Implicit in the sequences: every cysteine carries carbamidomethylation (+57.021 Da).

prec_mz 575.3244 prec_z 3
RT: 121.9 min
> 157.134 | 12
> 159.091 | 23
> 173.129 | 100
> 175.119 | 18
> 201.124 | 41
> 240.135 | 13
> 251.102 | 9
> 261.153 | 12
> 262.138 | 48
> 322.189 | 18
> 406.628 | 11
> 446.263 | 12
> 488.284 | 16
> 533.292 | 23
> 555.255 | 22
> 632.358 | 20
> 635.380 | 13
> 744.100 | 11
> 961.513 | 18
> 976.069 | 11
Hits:
  TVLAHLENTIVSALN[Deamidated]K, 0.85
Monoisotopic mass: 1722.9516 Da; Error: -0.1 ppm; Explained intensity: 65%; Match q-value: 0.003; Order taken from the database: T1-V2, L3-L6, E7-I10, A13-L14, N15-K16
Peak identities: 173.129: a2, 262.138: y2, 201.124: b2, 533.292: y5, 632.358: y6, 961.513: b9-H2O, 322.189: internal-LAH, 635.380: b6, 446.263: y4

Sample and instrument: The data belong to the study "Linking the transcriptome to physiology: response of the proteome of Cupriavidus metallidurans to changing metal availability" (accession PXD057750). Biological source: Cupriavidus metallidurans CH34. Sample details: medium: Tris-buffered mineral salt medium with sodium gluconate. Enzymatic digestion was performed using trypsin. Fragmentation by HCD; spectra measured on Orbitrap Exploris 480.